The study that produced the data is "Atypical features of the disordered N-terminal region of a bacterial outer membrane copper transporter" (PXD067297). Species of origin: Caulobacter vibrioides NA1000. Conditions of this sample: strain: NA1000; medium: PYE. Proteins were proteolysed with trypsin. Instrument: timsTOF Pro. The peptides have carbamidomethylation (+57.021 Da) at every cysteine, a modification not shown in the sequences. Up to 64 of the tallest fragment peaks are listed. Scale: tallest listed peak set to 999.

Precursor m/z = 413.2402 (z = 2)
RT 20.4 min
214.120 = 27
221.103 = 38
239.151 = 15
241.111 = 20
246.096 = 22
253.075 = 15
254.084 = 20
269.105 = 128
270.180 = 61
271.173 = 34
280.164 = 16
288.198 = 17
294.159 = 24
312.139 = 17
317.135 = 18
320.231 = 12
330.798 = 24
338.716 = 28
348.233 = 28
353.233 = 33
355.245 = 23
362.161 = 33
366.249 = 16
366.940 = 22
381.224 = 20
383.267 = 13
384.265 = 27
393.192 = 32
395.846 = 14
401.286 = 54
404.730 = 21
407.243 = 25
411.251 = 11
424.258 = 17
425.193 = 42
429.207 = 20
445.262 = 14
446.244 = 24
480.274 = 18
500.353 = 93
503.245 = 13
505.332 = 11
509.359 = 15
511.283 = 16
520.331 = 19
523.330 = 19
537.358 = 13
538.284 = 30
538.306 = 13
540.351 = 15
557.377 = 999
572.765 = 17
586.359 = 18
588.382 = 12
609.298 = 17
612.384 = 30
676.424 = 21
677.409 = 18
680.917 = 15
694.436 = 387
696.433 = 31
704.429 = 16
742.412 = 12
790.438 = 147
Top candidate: MHGVLLR
Estimated confidence: 99%
PTMs: none; Chemical formula: C36H64N12O8S; Monoisotopic mass: 824.4691 Da; Precursor error: -3.9 ppm; Matched intensity: 64%; Backbone bonds with an ion: 5 of 6; Protein match: Glycosyltransferase involved in cell wall biogenesis (CCNA_01392, A0A0H3C6E9); Residues: 123-129; Measured neutral mass: 824.466 Da
What each peak is: 241.111 -> a2; 269.105 -> b2; 270.180 -> int. GVL; 271.173 -> y2-17; 288.198 -> y2; 384.265 -> y3-17; 401.286 -> y3; 404.730 -> prec-17(2+); 425.193 -> b4; 500.353 -> y4; 538.284 -> b5; 540.351 -> y5-17; 557.377 -> y5; 677.409 -> y6-17; 694.436 -> y6